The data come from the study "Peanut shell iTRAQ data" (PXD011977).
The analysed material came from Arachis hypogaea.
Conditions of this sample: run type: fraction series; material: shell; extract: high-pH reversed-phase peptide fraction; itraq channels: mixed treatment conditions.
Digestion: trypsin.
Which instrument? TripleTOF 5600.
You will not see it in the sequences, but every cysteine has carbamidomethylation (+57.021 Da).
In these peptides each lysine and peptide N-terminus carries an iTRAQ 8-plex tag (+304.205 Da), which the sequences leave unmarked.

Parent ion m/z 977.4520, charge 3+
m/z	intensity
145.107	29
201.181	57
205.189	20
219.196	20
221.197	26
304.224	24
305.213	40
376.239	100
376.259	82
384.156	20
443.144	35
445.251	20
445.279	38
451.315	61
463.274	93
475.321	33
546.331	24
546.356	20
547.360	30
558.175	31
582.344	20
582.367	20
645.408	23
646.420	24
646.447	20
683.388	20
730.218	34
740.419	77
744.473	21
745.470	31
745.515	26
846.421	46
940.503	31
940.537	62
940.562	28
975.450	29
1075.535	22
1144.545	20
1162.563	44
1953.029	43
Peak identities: 451.32: y1, 582.37: y2, 740.42: y4, 940.54: y6, 463.27: b2, 846.42: b6, 1075.54: b9, 1162.56: b10, 445.28: b2-H2O, 1144.55: b10-H2O, 305.21: whole tag
Top hit: ASPGNDGATSPDDDDDGVSLGTMK [strong]
Modified residues: only the fixed ones; Elemental formula: C105[13C]14H192N32[15N]2O49S; Theoretical neutral mass: 2929.3708 Da; Mass error: -12.5 ppm; Matched intensity: 36%; Backbone bonds with an ion: 8 of 23; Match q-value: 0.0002; From protein: DUF7148 domain-containing protein (Ahy_A02g005641, A0A445E7F3); Residues: 66-89; Protein's organism: Arachis hypogaea; Measured neutral mass: 2929.334 Da; Order taken from the database: A1-S2, P3-D6, G7-T9, P11-V18, S19-L20, G21-T22